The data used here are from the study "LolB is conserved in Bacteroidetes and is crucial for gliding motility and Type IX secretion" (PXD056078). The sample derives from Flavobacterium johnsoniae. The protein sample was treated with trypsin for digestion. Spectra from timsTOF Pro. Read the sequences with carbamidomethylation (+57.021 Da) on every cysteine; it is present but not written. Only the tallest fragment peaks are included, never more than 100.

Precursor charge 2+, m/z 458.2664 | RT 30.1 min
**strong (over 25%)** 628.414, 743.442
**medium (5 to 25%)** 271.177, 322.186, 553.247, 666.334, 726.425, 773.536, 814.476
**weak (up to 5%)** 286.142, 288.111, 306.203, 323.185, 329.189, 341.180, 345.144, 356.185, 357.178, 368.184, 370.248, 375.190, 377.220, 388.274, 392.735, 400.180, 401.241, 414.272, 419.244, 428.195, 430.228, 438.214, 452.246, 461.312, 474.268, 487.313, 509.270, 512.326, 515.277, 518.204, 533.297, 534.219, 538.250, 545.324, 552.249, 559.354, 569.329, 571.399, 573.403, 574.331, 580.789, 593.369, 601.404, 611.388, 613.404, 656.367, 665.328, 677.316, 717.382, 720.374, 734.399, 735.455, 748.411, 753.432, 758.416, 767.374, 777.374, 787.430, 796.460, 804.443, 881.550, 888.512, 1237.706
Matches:
  TADGLAVLR (99%)
PTMs: none | Calculated monoisotopic mass: 914.5185 Da | Protein: Protein nucleotidyltransferase YdiU (ydiU, A5FG48) | Location: 133-141 | Neutral mass: 914.518 Da
Peak labels:
- 271.177: y2-NH3
- 286.142: internal DGL
- 306.203: y6-NH3 2+
- 345.144: b4
- 357.178: internal ADGL
- 370.248: y3-NH3
- 571.399: y5
- 611.388: y6-NH3
- 628.414: y6
- 726.425: y7-NH3
- 743.442: y7
- 796.460: y8-H2O
- 814.476: y8